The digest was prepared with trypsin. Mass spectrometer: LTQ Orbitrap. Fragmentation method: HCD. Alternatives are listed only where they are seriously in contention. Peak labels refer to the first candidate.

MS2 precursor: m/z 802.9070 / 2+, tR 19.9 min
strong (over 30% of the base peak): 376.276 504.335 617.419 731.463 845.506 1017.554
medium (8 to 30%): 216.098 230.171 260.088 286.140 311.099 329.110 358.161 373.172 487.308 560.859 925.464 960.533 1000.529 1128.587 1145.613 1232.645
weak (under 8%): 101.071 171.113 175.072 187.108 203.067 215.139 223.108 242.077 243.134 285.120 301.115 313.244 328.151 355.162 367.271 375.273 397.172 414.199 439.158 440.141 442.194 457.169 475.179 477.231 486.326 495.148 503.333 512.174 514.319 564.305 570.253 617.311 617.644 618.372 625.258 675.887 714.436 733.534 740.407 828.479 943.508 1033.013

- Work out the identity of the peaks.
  [(101.071, "Imm-Q"), (171.113, "b2"), (175.072, "internal SS"), (203.067, "internal DS"), (216.098, "internal SQ"), (230.171, "tag ion"), (242.077, "internal GDS-H2O"), (260.088, "internal GDS"), (286.140, "b3"), (301.115, "internal QGD"), (355.162, "b4-H2O"), (373.172, "b4"), (376.276, "y1"), (442.194, "b5-H2O"), (486.326, "y2-H2O"), (487.308, "y2-NH3"), (504.335, "y2"), (564.305, "y8-H2O++"), (570.253, "b6-H2O"), (617.419, "y3"), (714.436, "y4-NH3"), (731.463, "y4"), (828.479, "y5-NH3"), (845.506, "y5"), (943.508, "y6-NH3"), (960.533, "y6"), (1000.529, "y7-NH3"), (1017.554, "y7"), (1128.587, "y8-NH3"), (1145.613, "y8"), (1232.645, "y9")]

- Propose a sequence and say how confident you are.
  {"IGDSSQGDNNLQK[TMT6plex]": "near certain"}

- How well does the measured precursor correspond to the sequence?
  m/z (calc) = 802.9075; error = -0.6 ppm.

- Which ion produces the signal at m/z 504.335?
  m/z 504.335 corresponds to y2, i.e. the last 2 residues (QK), charge 1+.